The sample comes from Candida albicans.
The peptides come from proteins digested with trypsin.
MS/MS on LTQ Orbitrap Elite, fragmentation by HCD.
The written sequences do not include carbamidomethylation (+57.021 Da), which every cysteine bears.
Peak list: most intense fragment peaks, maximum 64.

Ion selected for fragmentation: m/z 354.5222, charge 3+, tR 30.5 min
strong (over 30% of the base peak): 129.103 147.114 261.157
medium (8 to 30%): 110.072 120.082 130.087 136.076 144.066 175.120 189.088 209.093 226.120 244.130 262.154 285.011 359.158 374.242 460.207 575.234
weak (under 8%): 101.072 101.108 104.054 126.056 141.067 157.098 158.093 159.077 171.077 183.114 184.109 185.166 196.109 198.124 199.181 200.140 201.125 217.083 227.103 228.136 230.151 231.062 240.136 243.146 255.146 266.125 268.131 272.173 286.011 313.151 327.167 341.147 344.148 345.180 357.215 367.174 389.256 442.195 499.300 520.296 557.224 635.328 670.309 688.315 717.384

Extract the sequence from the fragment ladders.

Converting the precursor at m/z 354.5222 (3+) to neutral mass gives 1060.545 Da.

Reading the y ions from the C-terminus, with water plus a proton (19.018) as the start:
y1 147.114: +128.096 = K
y2 261.157: +114.043 = N
y3 374.242: +113.085 = L/I
y ion 717.384: +343.142 = a gap of unknown composition
What is left from the last y ion to MH+: 344.17 = a gap of unknown composition

b series, read from the N-terminus, beginning at a proton (1.007):
b2 217.083: +216.076 = maybe D + T, or E + S; order not shown
b3 345.180: +128.097 = K
b4 460.207: +115.027 = D
b5 575.234: +115.027 = D
b6 688.315: +113.081 = L/I
The whole peptide (MH+ - H2O) lies 355.23 above the last b ion, matching a gap of unknown composition

Together the steps give [216.076]KDDLLNK, with each open stretch written as its mass. L is written for L/I.

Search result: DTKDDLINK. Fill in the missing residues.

216.076 = DT (calculated 216.075)
The peptide's calculated mass is 1060.540 Da.

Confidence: 99%
Peak labels:
y(1) +K: 147.114
y(2) +N: 261.157
y(3) +I: 374.242
y(6) +DDL: 717.384
b(2) +DT: 217.083
b(3) +K: 345.180
b(4) +D: 460.207
b(5) +D: 575.234
b(6) +L: 688.315
y(1)-18: 129.103
y(1)-17: 130.087
y(2)-18: 243.146
y(2)-17: 244.130
y(3)-17: 357.215
b(3)-18: 327.167
b(4)-18: 442.195
b(5)-18: 557.224
b(6)-18: 670.309
a(2): 189.088
internal-DDL: 344.148
internal-KDD: 359.158
immonium K: 101.108